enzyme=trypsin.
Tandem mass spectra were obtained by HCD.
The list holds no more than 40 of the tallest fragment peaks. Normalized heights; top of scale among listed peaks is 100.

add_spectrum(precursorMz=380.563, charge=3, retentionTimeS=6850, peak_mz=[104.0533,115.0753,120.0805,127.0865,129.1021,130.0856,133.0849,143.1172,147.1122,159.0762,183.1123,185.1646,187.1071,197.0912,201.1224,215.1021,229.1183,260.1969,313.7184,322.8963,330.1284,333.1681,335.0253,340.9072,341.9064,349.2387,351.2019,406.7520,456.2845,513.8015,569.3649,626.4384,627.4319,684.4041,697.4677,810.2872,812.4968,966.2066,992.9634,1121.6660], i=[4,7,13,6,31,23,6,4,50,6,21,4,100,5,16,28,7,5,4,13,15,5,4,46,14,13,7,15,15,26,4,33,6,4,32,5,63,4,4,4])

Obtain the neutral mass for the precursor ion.
The m/z less the proton mass (1.00728), all multiplied by 3, is 1138.667 Da.

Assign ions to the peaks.
y1+ +K = 147.11 | y2+ +L = 260.20 | y5+ +PRL = 626.44 | y5++ = 313.72 | y6+ +A = 697.47 | y6++ = 349.24 | y7+ +D = 812.50 | y7++ = 406.75 | y8++ +V = 456.28 | y9++ +D = 513.80 | b2+ +LD = 229.12 | y1-H2O+ = 129.10 | y1-NH3+ = 130.09 | a2+ = 201.12 | DV-CO internal = 187.11 | DV internal = 215.10 | DVD internal = 330.13

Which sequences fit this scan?
LDVDAPRLLK (confidence 0.99)